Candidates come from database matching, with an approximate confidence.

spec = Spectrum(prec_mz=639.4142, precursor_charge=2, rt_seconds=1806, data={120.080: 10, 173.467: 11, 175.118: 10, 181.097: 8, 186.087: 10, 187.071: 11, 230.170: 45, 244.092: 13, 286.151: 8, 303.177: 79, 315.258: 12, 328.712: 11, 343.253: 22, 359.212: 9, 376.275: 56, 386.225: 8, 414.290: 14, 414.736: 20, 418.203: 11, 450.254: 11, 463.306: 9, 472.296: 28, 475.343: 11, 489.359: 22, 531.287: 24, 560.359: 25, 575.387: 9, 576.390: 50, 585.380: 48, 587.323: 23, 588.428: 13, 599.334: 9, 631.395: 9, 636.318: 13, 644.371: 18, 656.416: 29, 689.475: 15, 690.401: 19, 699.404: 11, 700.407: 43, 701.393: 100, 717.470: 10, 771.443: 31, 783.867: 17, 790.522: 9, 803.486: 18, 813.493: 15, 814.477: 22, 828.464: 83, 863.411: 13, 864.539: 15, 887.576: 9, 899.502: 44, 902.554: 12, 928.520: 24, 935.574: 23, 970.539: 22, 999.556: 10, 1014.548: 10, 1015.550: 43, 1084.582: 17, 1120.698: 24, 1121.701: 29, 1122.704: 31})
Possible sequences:
#1 (tmt)-LLEAFVK(tmt) - weak
#2 (tmt)-IIEAFVK(tmt) - weak
Annotation (top candidate): 120.080 (immonium F), 230.170 (whole tag), 315.258 (a1), 343.253 (b1), 376.275 (y1), 475.343 (y2), 585.380 (b3), 656.416 (b4), 803.486 (b5), 902.554 (b6), 935.574 (y6)

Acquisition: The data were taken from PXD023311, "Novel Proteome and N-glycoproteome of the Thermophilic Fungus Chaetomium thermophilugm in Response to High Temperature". The sample was prepared from Thermochaetoides thermophila. Experimental condition: strain: CGMCC 3.17990; material: mycelium; medium: CCM medium; time: 3 days growth; temperature: 30, 50 and 55 °C mixed in one TMT set; fraction: 18. Peptides were produced with trypsin as the protease. Run on Q Exactive Plus, fragmented with HCD.